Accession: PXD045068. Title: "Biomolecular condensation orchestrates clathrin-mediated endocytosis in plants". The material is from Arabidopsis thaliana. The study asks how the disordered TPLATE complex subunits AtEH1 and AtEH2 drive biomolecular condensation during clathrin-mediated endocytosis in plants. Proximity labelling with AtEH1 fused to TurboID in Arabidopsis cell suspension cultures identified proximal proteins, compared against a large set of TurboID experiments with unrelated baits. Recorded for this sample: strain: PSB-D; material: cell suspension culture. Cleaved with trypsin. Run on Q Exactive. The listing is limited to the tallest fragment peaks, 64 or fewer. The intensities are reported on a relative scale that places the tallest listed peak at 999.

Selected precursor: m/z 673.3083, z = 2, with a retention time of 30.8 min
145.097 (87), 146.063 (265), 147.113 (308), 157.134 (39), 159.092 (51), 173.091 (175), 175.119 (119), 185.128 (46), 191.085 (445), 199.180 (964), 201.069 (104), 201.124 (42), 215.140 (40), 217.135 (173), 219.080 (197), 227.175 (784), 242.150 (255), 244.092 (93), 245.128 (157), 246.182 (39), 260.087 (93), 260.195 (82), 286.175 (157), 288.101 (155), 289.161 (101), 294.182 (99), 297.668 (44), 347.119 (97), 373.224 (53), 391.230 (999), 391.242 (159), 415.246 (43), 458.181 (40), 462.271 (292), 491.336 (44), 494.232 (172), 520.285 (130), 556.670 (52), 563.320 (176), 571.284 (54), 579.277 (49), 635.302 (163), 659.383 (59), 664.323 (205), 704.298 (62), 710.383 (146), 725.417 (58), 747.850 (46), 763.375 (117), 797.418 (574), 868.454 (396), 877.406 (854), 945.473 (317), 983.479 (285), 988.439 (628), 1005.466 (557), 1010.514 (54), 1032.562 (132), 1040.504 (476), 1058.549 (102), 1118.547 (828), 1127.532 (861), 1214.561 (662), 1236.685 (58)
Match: MSSGDASFTAPFK [99%]
Modified residues: none
Precursor mass error: +0.0 ppm
Matched intensity: 47%
Order not shown by the fragments: none
Peak identities:
- 391.230: y3
- 1127.532: y11
- 1214.561: y12
- 797.418: y7
- 1040.504: y10
- 191.085: a2
- 868.454: y8
- 147.113: y1
- 462.271: y4
- 983.479: y9
- 219.080: b2
- 563.320: y5
- 173.091: int TA
- 217.135: int PF-28
- 245.128: int PF
- 288.101: b3-18
- 710.383: y6
- 201.069: b2-18
- 294.182: y2
- 347.119: int SSGD
- 244.092: int GDA
- 260.087: int SGD
- 145.097: int TA-28
- 373.224: y3-18